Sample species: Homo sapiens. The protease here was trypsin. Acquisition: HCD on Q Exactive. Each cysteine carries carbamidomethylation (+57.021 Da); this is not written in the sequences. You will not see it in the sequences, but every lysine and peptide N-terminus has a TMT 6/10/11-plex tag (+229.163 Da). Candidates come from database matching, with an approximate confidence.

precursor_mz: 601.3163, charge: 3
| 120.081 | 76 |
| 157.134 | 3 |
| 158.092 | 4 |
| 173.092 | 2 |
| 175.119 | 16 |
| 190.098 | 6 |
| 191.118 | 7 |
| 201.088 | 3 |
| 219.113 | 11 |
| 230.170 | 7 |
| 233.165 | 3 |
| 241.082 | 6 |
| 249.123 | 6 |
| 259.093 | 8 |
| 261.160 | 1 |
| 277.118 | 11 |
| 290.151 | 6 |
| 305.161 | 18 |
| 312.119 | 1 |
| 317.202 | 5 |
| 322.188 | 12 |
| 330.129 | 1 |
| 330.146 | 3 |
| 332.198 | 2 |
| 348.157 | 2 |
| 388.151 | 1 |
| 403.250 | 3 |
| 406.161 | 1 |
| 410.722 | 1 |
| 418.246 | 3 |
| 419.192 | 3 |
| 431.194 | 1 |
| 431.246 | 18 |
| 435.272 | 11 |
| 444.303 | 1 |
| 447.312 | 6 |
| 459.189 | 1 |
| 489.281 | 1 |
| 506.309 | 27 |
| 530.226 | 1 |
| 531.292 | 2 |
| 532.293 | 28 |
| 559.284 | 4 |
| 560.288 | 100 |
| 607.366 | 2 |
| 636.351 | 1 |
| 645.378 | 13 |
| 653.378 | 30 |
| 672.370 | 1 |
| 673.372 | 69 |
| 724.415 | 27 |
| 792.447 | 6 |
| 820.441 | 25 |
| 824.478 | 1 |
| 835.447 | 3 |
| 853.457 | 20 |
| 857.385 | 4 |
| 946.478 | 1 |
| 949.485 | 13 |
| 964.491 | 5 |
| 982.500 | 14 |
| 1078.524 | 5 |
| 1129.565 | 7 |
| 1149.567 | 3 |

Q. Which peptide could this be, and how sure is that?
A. SNELFEEAFAIFR
Confidence: high

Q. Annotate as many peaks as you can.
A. imm. F at 120.081, y(1)-NH3 at 158.092, internal EA-CO at 173.092, y(1) at 175.119, internal AF-CO at 191.118, internal EA at 201.088, internal AF at 219.113, whole tag at 230.170, internal LF-CO at 233.165, internal EE-H2O at 241.082, internal FE-CO at 249.123, internal EE at 259.093, internal LF at 261.160, internal FE at 277.118, internal AFA at 290.151, y(2)-NH3 at 305.161, internal EEA-H2O at 312.119, b(1) at 317.202, y(2) at 322.188, internal EEA at 330.129, internal EAF-H2O at 330.146, internal FAI at 332.198, internal EAF at 348.157, internal FEE-H2O at 388.151, a(2) at 403.250, internal FEE at 406.161, y(3)-NH3 at 418.246, internal EAFA at 419.192, b(2) at 431.246, y(3) at 435.272, y(4)-NH3 at 489.281, y(4) at 506.309, a(3) at 532.293, b(3) at 560.288, y(5)-NH3 at 636.351, a(4) at 645.378, y(5) at 653.378, b(4) at 673.372, y(6) at 724.415, a(5) at 792.447, b(5) at 820.441, y(7)-H2O at 835.447, y(7) at 853.457, b(6) at 949.485, y(8)-H2O at 964.491, y(8) at 982.500, b(7) at 1078.524, y(9) at 1129.565, b(8) at 1149.567

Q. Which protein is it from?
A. Clathrin heavy chain 1 (CLTC, Q00610), residues 1061 to 1073.